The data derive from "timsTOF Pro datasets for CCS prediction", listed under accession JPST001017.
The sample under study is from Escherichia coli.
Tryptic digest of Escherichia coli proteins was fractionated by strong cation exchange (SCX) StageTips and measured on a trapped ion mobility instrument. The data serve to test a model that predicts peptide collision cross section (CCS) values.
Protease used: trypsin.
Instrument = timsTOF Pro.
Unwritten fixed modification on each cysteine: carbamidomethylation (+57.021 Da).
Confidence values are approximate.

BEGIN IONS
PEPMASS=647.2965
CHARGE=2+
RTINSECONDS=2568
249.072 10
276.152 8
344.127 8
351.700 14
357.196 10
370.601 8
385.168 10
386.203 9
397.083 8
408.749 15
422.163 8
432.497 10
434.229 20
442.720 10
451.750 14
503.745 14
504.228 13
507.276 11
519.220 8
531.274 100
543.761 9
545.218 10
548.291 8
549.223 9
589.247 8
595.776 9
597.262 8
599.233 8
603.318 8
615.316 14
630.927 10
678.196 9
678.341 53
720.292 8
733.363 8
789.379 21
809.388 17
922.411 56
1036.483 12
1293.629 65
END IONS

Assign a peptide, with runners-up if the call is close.
EELDEFPASEK
Reliability: confident
Other contenders: -

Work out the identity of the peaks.
y2+ (276.152), y5+ (531.274), y6+ (678.341), y8+ (922.411), y7-H2O+ (789.379), internal PASE (385.168)